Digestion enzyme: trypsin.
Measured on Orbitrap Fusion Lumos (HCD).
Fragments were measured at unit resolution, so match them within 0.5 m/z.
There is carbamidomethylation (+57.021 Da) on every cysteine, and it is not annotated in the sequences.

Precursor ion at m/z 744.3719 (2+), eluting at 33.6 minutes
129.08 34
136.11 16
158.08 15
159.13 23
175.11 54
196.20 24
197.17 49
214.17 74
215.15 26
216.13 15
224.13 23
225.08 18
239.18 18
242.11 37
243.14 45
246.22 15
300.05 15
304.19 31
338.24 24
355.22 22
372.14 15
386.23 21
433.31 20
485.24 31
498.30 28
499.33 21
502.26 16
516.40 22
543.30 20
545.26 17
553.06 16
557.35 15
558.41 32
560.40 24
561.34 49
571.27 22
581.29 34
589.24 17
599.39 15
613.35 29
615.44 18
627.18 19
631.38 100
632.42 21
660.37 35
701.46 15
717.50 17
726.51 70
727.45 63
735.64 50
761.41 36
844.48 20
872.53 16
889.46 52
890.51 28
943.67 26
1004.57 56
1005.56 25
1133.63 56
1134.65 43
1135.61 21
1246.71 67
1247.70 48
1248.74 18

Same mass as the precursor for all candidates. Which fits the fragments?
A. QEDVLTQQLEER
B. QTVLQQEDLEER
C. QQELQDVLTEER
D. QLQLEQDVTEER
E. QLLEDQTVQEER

Candidate E.

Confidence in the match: high, 99%
Peaks accounted for: y1-NH3 at 158.08 | y1 at 175.11 | a2 at 214.17 | b2-H2O at 224.13 | b2 at 242.11 | y2 at 304.19 | b3-NH3 at 338.24 | b3 at 355.22 | y3 at 433.31 | y4-H2O at 543.30 | y4 at 561.34 | a5 at 571.27 | b5-H2O at 581.29 | b5 at 599.39 | y5 at 660.37 | parent-H2O^2 at 735.64 | y6 at 761.41 | y7 at 889.46 | y7 M+1 at 890.51 | y8 at 1004.57 | y8 M+1 at 1005.56 | y9 at 1133.63 | y9 M+1 at 1134.65 | y10 at 1246.71 | y10 M+1 at 1247.70